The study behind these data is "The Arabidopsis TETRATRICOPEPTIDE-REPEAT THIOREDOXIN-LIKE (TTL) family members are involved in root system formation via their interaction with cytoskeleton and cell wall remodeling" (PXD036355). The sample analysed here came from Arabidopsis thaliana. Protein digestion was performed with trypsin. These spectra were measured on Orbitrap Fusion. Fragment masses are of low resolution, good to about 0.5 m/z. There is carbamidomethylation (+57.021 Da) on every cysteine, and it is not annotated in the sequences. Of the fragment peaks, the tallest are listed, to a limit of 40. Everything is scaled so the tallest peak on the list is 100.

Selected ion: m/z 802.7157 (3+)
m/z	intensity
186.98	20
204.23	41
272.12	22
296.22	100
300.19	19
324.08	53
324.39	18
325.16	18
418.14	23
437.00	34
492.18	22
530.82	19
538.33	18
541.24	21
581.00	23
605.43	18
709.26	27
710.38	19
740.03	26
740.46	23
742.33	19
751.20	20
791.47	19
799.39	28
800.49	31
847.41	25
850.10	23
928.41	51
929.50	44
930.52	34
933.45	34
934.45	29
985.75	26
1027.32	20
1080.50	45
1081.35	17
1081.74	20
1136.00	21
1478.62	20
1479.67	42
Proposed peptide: HWITFNEPW(ox)VFSHAGYDVGK
Confidence: leaning
Competing matches: HWITFNEP(ox)WVFSHAGYDVGK (doubtful)
The peaks do not settle the modification site.
Marked peaks for the leading candidate:
ion	m/z
y2-NH3+	186.98
y2+	204.23
a2+	296.22
b2+	324.08
y4+	418.14
b4+	538.33
y10++	541.24
b9-H2O++	605.43
y7+	709.26
y13++	740.03
b6+	799.39
b7+	928.41
y9+	933.45
y10+	1080.50
y10+ iso1	1081.35
y13+	1478.62